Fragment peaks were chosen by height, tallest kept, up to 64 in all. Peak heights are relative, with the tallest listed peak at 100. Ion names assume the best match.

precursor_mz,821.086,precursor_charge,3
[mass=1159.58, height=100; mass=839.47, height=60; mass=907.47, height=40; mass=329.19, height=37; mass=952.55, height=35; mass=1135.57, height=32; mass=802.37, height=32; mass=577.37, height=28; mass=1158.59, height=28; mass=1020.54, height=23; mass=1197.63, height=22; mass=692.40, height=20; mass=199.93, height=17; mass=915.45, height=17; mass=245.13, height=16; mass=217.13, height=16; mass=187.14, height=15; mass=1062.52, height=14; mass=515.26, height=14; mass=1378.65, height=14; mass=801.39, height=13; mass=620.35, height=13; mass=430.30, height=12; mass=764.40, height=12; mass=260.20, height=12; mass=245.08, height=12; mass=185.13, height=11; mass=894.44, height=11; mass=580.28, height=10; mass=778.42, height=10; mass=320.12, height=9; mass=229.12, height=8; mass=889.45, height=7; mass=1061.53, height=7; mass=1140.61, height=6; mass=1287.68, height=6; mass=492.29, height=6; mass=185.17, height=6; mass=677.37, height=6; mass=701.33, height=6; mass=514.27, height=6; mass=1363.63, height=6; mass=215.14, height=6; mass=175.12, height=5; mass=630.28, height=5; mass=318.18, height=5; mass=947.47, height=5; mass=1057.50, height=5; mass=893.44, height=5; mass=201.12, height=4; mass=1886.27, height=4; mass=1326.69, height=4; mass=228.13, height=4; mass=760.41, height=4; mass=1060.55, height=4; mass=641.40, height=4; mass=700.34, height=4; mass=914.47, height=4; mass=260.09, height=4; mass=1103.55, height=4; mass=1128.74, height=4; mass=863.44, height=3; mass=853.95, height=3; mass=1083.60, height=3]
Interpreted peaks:
y7	839.47
b9	907.47
y8	952.55
b11	1135.57
y5	577.37
b10	1020.54
y11	1197.63
y6	692.40
y3^2	187.14
b14	1378.65
b6	620.35
y4	430.30
y2	260.20
DE internal	245.08
LA internal	185.13
b8	778.42
DFG internal	320.12
LD internal	229.12
b9-H2O	889.45
y10	1140.61
b5	492.29
a2	185.17
b7	677.37
FGI internal	318.18
LD-CO internal	201.12
y12	1326.69
b8-H2O	760.41
y9	1083.60
Peptide candidates:
1. VLAHAQGTELDEGGMLFDFGILK, 99%
Mods: none; Molecular formula: C111H173N27O34S; Backbone bonds with an ion: 17 of 22; Order not fixed by the main ion series: V1-A5, L22-K23

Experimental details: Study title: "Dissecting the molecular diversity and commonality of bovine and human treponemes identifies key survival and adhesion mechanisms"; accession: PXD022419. The sample: organism: Treponema phagedenis; material: cell pellet. Enzyme used for proteolysis: trypsin. Which instrument? Q Exactive.